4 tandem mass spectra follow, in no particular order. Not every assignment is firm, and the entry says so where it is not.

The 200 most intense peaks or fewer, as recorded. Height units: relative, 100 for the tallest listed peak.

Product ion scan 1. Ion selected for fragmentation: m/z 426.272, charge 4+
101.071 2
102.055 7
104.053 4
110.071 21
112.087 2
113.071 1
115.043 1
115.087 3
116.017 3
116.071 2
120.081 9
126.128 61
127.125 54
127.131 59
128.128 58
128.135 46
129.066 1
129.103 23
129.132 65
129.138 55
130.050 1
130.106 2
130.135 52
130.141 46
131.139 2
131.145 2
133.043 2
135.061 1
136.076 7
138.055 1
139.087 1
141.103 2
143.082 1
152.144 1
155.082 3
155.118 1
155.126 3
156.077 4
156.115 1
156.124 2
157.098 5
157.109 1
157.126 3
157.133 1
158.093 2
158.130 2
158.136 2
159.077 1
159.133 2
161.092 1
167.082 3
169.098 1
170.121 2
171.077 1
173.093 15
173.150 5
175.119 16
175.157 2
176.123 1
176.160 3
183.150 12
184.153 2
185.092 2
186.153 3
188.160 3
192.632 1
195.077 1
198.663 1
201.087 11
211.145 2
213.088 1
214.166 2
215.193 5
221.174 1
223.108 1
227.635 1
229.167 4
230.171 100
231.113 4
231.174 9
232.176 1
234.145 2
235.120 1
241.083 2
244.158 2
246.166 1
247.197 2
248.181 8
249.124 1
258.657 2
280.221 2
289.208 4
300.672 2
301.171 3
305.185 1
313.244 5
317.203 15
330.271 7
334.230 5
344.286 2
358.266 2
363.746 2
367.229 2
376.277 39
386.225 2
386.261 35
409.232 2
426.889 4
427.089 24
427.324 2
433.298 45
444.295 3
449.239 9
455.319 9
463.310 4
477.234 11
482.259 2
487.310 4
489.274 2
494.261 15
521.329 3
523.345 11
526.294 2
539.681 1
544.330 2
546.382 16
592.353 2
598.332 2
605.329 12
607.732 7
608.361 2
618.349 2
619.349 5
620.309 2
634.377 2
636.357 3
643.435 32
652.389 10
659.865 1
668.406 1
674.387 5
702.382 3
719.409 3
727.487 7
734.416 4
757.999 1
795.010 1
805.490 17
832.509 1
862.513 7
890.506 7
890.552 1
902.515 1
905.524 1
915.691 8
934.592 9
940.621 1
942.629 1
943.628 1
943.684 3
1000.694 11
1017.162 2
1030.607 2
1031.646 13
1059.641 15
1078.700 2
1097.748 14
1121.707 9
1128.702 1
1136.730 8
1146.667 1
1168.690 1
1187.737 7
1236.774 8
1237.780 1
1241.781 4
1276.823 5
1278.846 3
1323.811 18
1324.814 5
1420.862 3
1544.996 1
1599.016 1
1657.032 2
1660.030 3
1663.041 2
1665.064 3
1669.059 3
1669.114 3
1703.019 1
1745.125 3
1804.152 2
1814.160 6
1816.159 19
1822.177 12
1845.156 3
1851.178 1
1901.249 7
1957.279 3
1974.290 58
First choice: SC[Carbamidomethyl]K[TMT6plex]PK[TMT6plex]PIGK[TMT6plex] 0.99
Explained intensity: 51%
Cleavages seen: 6 of 8
From protein: C-1-tetrahydrofolate synthase, cytoplasmic (MTHFD1, P11586)
Position in protein: 325-333
Protein's organism: Homo sapiens
Marked peaks: tag reporter 126.128, tag reporter 127.125, tag reporter 127.131, tag reporter 128.128, tag reporter 128.135, tag reporter 129.132, tag reporter 129.138, tag reporter 130.135, tag reporter 130.141, tag reporter 131.139, tag reporter 131.145, immonium C(cam) 133.043, intact tag 230.171, intact tag+i 231.174, intact tag+2i 232.176, y1-H2O 358.266, y1 376.277, y2 433.298, y3 546.382, b3 605.329, y4 643.435, a4 674.387, b4 702.382, y5 1000.694, a5 1031.646, b5 1059.641, y6 1097.748

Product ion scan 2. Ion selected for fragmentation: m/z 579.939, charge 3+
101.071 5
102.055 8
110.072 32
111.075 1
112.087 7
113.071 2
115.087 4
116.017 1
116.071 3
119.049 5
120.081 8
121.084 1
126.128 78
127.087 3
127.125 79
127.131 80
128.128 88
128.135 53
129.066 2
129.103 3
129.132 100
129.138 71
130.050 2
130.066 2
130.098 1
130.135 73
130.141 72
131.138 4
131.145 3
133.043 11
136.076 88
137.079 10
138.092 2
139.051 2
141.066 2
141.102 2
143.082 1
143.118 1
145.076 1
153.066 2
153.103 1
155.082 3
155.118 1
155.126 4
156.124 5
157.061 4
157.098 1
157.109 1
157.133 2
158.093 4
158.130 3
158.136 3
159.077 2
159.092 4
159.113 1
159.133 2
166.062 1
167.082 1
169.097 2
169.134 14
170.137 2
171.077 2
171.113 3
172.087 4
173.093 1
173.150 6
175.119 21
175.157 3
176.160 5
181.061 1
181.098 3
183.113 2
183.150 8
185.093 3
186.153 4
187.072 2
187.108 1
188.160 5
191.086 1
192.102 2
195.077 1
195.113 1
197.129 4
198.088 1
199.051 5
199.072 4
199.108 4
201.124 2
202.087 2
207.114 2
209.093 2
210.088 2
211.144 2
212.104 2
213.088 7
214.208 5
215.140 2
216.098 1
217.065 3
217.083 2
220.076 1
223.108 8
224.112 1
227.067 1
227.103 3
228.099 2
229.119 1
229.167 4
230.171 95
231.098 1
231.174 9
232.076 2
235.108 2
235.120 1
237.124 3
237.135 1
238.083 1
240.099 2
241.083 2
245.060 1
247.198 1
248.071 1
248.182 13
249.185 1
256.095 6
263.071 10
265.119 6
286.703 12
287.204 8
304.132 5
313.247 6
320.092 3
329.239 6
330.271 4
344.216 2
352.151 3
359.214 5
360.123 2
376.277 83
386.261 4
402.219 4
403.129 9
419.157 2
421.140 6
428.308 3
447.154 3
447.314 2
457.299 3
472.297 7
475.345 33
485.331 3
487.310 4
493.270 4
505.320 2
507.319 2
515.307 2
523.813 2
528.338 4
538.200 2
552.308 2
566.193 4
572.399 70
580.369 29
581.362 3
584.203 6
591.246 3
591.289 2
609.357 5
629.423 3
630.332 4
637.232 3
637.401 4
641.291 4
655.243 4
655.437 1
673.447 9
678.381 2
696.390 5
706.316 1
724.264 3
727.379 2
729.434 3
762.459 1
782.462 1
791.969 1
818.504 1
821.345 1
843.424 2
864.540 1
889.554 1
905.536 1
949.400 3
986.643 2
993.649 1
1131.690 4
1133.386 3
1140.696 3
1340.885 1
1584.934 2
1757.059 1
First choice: M[Oxidation]DGTYAC[Carbamidomethyl]SYTPVK[TMT6plex] 0.99
Explained intensity: 72%
Cleavages seen: 9 of 12
From protein: Filamin-B (FLNB, O75369)
Position in protein: 700-712
Protein's organism: Homo sapiens
Marked peaks: tag reporter 126.128, tag reporter 127.125, tag reporter 127.131, tag reporter 128.128, tag reporter 128.135, tag reporter 129.132, tag reporter 129.138, tag reporter 130.135, tag reporter 130.141, tag reporter 131.138, tag reporter 131.145, immonium C(cam) 133.043, immonium Y 136.076, immonium Y+i 137.079, GT-H2O internal 141.066, GT internal 159.077, PV-CO internal 169.134, PV-CO internal+i 170.137, TP-CO internal 171.113, TP-H2O internal 181.098, PV internal 197.129, b2-CH4SO 199.072, TP internal 199.108, YA-CO internal 207.114, C[Carbamidomethyl]S-CO internal 220.076, intact tag 230.171, intact tag+i 231.174, AC[Carbamidomethyl] internal 232.076, YA internal 235.108, TY-CO internal 237.124, b2-H2O 245.060, C[Carbamidomethyl]S internal 248.071, b3-CH4SO 256.095, b2 263.071, TY internal 265.119, y3²⁺ 286.703, y3²⁺+i 287.204, b3 320.092, SYT internal 352.151, y1 376.277, b4-H2O 403.129, b4 421.140, y2 475.345, b5-H2O 566.193, y3 572.399, b5 584.203, b6-CH4SO 591.246, b6-H2O 637.232, b6 655.243, y4-H2O 655.437, y4 673.447, y5-H2O 818.504, y6-H2O 905.536

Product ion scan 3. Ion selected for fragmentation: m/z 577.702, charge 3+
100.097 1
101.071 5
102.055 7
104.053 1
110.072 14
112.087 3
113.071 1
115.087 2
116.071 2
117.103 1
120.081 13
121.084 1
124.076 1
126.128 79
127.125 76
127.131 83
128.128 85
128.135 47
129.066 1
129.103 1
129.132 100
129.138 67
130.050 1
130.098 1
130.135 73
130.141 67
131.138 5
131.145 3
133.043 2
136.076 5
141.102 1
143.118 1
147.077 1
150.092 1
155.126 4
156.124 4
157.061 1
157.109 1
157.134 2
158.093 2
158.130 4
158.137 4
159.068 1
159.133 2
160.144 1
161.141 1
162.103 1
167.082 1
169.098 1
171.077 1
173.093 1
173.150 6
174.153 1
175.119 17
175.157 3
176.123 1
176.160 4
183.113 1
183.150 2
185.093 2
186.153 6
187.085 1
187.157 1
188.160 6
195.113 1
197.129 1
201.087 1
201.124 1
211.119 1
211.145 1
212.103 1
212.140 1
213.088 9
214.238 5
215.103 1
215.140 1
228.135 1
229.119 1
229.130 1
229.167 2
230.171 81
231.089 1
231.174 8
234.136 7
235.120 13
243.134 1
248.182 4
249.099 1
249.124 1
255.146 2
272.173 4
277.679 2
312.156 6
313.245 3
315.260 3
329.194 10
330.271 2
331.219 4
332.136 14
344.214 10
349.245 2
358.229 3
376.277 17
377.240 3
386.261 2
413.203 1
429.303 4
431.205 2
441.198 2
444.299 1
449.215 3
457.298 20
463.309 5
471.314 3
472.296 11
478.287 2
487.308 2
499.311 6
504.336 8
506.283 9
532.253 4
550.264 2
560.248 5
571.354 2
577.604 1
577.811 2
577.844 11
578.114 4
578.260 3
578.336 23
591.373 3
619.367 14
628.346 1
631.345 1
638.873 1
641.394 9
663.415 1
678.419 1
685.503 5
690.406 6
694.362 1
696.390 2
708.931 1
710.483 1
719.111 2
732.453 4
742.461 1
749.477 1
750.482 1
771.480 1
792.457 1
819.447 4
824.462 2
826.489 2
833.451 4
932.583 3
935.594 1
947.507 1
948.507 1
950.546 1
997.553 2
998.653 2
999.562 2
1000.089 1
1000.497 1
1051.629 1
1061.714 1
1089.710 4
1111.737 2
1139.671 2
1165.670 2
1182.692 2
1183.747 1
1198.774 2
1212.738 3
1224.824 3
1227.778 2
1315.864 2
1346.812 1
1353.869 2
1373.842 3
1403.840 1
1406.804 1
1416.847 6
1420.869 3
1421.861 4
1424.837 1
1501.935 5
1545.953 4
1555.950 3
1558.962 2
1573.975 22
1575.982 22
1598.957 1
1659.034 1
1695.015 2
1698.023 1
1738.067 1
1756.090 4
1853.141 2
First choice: [TMT6plex]-FELLK[TMT6plex]HQK[TMT6plex] at M+1 0.99
Explained intensity: 64%
Cleavages seen: 7 of 7
From protein: RNA-binding protein 28 (RBM28, Q9NW13)
Position in protein: 469-476
Protein's organism: Homo sapiens
Marked peaks: immonium Q 101.071, immonium E 102.055, immonium H 110.072, immonium F 120.081, immonium F+i 121.084, tag reporter 126.128, tag reporter 127.125, tag reporter 127.131, tag reporter 128.128, tag reporter 128.135, tag reporter 129.132, tag reporter 129.138, tag reporter 130.135, tag reporter 130.141, tag reporter 131.138, tag reporter 131.145, intact tag 230.171, intact tag+i 231.174, a1 349.245, y1 376.277, b1 377.240, a2 478.287, y2-NH3 487.308, y2 504.336, b2 506.283, a3 591.373, b3 619.367, y3 641.394, b4 732.453, y4 998.653, a5 1061.714, b5 1089.710, y5 1111.737, y6 1224.824, y7 1353.869

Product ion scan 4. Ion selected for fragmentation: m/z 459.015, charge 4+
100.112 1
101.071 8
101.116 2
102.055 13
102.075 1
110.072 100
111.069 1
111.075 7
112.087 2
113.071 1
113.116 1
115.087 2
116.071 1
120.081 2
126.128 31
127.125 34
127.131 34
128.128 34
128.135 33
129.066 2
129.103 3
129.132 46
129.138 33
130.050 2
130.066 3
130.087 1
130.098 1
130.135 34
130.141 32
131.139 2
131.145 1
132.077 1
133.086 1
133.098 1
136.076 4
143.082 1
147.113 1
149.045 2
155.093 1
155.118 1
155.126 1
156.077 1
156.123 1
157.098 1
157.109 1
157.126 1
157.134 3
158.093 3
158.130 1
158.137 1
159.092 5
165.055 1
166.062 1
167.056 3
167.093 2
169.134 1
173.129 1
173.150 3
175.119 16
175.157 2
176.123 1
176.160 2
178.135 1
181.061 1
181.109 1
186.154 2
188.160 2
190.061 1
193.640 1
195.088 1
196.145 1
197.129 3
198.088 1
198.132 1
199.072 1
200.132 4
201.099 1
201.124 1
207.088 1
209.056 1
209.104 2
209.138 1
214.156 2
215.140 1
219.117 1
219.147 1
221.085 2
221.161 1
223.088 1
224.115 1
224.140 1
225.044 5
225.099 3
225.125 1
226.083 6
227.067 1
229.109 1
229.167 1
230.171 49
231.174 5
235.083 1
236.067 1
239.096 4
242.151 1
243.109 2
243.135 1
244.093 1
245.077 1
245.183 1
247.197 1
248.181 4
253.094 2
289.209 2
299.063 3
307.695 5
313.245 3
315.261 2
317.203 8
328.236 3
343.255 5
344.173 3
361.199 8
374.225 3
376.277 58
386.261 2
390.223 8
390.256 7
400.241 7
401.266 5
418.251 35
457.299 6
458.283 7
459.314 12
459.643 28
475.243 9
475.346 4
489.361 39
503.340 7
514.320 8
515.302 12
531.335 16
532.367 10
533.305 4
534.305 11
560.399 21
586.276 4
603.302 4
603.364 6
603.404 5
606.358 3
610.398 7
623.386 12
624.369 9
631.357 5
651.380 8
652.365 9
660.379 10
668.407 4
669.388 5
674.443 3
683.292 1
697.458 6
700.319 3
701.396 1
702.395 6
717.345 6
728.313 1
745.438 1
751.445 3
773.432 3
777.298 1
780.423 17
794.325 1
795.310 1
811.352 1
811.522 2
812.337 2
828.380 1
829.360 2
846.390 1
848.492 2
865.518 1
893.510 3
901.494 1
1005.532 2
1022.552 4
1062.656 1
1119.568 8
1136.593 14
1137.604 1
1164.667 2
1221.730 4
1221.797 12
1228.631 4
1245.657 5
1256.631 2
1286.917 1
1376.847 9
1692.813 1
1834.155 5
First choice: [TMT6plex]-LNGHQ[Deamidated]LENHALK[TMT6plex] 0.50; alternatively [TMT6plex]-LN[Deamidated]GHQLENHALK[TMT6plex] 0.45
Localization is not certain.
From protein: Insulin-like growth factor 2 mRNA-binding protein 1 (IGF2BP1, Q9NZI8)
Position in protein: 139-150
Protein's organism: Homo sapiens
Marked peaks, assuming the first: immonium E 102.055, immonium H 110.072, immonium H+i 111.075, tag reporter 126.128, tag reporter 127.125, tag reporter 127.131, tag reporter 128.128, tag reporter 128.135, tag reporter 129.132, tag reporter 129.138, tag reporter 130.135, tag reporter 130.141, tag reporter 131.139, tag reporter 131.145, intact tag 230.171, intact tag+i 231.174, y2²⁺ 245.183, a1 315.261, b1 343.255, y1 376.277, b2 457.299, y2 489.361, b3 514.320, y3 560.399, a4 623.386, b4 651.380, y4 697.458, b5 780.423, a6 865.518, b6 893.510, b7-NH3 1005.532, b7 1022.552, b8-NH3 1119.568, b8 1136.593, b8+i 1137.604, y8-H2O 1164.667, b9-NH3 1256.631

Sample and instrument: In terms of species, the sample is from Homo sapiens. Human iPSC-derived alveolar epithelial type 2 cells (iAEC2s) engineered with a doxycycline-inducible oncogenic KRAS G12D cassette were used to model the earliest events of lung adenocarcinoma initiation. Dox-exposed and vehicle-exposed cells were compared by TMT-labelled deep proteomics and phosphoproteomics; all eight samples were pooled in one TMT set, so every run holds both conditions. Enzyme: trypsin. Acquired on Q Exactive HF-X. The peak lists were processed by MaxQuant, which moves fragments of known charge to their 1+ m/z.